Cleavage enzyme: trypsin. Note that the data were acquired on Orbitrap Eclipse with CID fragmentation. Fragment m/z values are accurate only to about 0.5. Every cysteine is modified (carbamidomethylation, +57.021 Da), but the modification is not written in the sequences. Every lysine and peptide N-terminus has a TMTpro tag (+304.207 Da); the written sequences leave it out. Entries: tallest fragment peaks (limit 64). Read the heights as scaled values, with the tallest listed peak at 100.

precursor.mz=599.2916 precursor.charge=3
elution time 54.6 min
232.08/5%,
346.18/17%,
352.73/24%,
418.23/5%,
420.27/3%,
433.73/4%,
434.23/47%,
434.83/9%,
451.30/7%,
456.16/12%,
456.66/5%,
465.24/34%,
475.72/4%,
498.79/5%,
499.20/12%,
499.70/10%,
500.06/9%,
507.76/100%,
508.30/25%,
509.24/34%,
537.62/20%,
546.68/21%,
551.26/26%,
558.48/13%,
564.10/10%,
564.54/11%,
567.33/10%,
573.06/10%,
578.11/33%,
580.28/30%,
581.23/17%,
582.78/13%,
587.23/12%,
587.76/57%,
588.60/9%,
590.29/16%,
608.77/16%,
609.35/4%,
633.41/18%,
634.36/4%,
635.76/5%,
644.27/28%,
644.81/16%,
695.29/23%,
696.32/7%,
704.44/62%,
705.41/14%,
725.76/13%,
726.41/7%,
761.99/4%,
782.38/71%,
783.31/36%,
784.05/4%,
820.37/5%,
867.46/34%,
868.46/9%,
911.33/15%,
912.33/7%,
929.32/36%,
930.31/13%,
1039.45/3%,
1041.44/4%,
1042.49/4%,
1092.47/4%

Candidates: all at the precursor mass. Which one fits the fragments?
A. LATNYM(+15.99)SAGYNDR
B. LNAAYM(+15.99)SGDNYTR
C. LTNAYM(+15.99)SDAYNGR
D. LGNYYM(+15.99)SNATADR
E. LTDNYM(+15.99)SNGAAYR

C, LTNAYM(+15.99)SDAYNGR. Matched b and y ion counts: 11 for A, 2 for B, 14 for C, 3 for D and 4 for E.

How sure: 0.99
What each peak is: 507.76 b6 2+, 782.38 y7, 704.44 b4, 434.23 b5 2+, 929.32 y8, 783.31 y7 isotope, 867.46 b5, 509.24 y4, 465.24 y8 2+, 580.28 y5, 644.27 b9 2+, 551.26 b7 2+, 352.73 b4 2+, 695.29 y6, 546.68 y9 2+, 633.41 b3, 346.18 y3, 608.77 b8 2+, 911.33 y8-H2O, 705.41 b4 isotope, 930.31 y8 isotope, 725.76 b10 2+, 456.16 y8-H2O 2+, 868.46 b5 isotope, 696.32 y6 isotope, 498.79 b6-H2O 2+, 232.08 y2, 418.23 b1, 1092.47 y9, 634.36 b3 isotope